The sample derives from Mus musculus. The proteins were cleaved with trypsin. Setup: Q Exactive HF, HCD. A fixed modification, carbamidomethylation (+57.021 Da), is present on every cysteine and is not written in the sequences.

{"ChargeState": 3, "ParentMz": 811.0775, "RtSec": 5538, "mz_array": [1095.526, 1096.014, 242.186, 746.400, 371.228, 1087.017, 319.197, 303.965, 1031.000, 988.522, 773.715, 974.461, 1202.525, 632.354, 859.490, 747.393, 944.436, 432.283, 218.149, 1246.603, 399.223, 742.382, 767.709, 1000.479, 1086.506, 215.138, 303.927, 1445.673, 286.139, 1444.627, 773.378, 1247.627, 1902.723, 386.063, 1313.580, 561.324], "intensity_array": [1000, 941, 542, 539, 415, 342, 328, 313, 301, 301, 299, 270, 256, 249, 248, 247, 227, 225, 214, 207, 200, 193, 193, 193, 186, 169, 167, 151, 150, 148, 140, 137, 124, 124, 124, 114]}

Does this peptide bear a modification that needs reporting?
No, none to report.

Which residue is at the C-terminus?
K, lysine.

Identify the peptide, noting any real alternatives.
IKELTERAEDEEEINAELTAK
Certainty: almost certain

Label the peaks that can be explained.
215.138 is internal-LT; 218.149 is y2; 242.186 is b2; 319.197 is y3; 371.228 is b3; 432.283 is y4; 561.324 is y5; 632.354 is y6; 746.400 is y7; 773.378 is y20³⁺; 773.715 is y20³⁺ M+1; 859.490 is y8; 974.461 is y17²⁺; 988.522 is y9; 1000.479 is b17²⁺; 1031.000 is y18²⁺; 1086.506 is y19-H2O²⁺; 1087.017 is y19-NH3²⁺; 1095.526 is y19²⁺; 1246.603 is y11